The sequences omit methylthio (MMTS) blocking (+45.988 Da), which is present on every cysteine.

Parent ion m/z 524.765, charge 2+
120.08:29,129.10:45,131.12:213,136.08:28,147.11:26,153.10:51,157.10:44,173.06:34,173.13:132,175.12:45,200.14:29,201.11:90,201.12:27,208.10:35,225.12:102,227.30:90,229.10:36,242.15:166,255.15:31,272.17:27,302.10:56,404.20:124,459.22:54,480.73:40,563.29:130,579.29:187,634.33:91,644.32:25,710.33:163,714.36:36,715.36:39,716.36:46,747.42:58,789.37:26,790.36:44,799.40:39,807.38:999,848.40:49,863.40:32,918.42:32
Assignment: IQPMGSYPR 99%
Formula: C46H73N13O13S; Theoretical neutral mass: 1047.5172 Da; Species: Arabidopsis thaliana
Fragment annotation: 136.08 [immonium Y] | 175.12 [y1] | 201.11 [int PM-CO] | 225.12 [b2-NH3] | 229.10 [int PM] | 242.15 [b2] | 255.15 [y2-NH3] | 272.17 [y2] | 404.20 [y7++] | 459.22 [y8-H2O++] | 579.29 [y5] | 710.33 [y6] | 789.37 [y7-H2O] | 790.36 [y7-NH3] | 807.38 [y7] | 918.42 [y8-NH3]

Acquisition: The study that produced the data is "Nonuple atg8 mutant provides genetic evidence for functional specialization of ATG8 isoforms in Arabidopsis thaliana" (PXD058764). Organism of origin: Arabidopsis thaliana. The protease used was trypsin. Precursors were fragmented using HCD; instrument: Orbitrap Exploris 480.